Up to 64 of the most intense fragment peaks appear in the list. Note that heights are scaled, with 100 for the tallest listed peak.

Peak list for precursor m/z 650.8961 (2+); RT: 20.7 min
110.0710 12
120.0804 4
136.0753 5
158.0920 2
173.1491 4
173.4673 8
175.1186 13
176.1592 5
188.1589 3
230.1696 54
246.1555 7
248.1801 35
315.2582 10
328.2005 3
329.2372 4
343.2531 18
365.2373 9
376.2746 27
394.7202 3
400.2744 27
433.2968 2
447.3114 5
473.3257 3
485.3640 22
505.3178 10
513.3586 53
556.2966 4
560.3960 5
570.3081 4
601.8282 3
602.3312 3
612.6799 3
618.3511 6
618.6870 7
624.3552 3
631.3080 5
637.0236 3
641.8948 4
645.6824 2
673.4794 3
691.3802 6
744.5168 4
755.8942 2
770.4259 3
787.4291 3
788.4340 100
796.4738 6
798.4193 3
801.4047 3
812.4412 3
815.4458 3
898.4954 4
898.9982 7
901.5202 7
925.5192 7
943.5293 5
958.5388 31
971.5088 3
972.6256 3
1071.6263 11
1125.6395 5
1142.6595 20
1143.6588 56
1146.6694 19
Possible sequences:
  [TMT6plex]-LGLPGEEK[TMT6plex]: 99%
Mods: a TMT 6/10/11-plex tag on the N-terminus and a TMT 6/10/11-plex tag on K8 | Chemical formula: C53[13C]8H103N11[15N]2O17 | Theoretical neutral mass: 1299.7804 Da | Precursor mass error: -2.1 ppm | Backbone bonds with an ion: 6 of 7 | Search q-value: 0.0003 | Protein: thioredoxin-disulfide reductase (NADPH) (CTHT_0059240, G0SD78) | Location: 487-494 | Species: Chaetomium thermophilum | Measured neutral mass: 1299.778 Da
Annotation:
- 230.17: cleaved tag
- 315.26: a1
- 343.25: b1
- 376.27: y1
- 394.72: y5++
- 400.27: b2
- 485.36: a3
- 505.32: y2
- 513.36: b3
- 641.89: precursor-H2O++
- 691.38: y4
- 770.43: y5-H2O
- 788.43: y5
- 796.47: b6
- 901.52: y6
- 925.52: b7
- 958.54: y7

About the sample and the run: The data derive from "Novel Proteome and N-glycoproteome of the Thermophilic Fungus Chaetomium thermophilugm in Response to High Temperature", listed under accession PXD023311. Sample origin: Thermochaetoides thermophila. Peptides were produced with trypsin as the protease. Instrument used: Q Exactive Plus. Fragmentation used: HCD.